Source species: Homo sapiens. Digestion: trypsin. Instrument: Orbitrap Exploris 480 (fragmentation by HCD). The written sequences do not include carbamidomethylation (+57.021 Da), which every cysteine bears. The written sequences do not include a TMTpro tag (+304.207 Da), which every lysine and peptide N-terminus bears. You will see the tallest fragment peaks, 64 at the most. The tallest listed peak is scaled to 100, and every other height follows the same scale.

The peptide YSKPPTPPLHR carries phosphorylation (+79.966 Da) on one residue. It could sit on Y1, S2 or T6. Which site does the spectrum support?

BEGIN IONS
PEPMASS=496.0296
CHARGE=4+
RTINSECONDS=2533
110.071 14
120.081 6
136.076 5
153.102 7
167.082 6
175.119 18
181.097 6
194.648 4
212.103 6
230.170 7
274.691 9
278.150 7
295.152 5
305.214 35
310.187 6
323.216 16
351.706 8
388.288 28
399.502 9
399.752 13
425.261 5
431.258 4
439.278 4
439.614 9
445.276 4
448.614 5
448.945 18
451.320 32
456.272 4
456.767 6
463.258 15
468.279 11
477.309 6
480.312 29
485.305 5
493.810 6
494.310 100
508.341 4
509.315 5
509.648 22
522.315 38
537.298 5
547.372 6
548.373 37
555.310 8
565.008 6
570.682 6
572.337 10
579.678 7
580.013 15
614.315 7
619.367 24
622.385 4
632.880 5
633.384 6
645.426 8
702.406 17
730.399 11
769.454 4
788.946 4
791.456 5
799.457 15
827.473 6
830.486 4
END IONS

The evidence from b3 2+ at 494.310 and b2 at 555.310 fits T6 and not S2. T6 accounts for b1 at 468.279, b3 2+ at 494.310 and b2 at 555.310, which Y1 cannot do. Site = T6; peptide = YSKPPT[+79.9663]PPLHR.

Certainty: high
Peaks accounted for:
175.119 → y1 +R
425.261 → y3 +LH
522.315 → y4 +P
619.367 → y5 +P
310.187 → y5 2+
468.279 → b1 +Y
555.310 → b2 +S
494.310 → b3 2+ +K
730.399 → b7 2+
295.152 → y2-NH3
702.406 → y6-H3PO4
351.706 → y6-H3PO4 2+
799.457 → y7-H3PO4
537.298 → b2-H2O
485.305 → b3-H2O 2+
632.880 → b6-H3PO4 2+
110.071 → Imm-H
136.076 → Imm-Y
305.214 → whole tag
633.384 → b6-H3PO4 2+ isotope